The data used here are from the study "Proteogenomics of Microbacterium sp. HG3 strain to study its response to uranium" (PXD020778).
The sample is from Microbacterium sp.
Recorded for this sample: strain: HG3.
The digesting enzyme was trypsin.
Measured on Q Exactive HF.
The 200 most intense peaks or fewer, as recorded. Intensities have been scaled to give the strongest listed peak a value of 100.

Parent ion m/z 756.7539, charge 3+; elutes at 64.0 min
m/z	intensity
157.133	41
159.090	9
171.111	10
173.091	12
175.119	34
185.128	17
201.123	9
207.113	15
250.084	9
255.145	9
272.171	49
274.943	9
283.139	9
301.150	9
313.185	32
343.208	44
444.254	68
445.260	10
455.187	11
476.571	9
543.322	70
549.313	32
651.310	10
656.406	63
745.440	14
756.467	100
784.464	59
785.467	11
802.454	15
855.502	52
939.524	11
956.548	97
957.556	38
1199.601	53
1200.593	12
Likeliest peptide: ALQVHPVGPGQDITAQLVTAPR
ID confidence: 99%
Monoisotopic mass: 2267.2386 Da; Precursor error: +0.6 ppm; Matched intensity: 81%; Measured neutral mass: 2267.240 Da; Residues the ladder does not order: A1-L2, V4-H5, P6-V7, P9-D12
Matched peaks: a2 157.13, TA internal 173.09, y1 175.12, b2 185.13, VT internal 201.12, y2-NH3 255.15, y2 272.17, PGQ internal 283.14, TAQ internal 301.15, b3 313.19, y3 343.21, y4 444.25, y4 13C 445.26, y5 543.32, b5 549.31, y6 656.41, b7 745.44, y7 784.46, y7 13C 785.47, b8 802.45, y8 855.50, y9-NH3 939.52, y9 956.55, y9 13C 957.56, b12 1199.60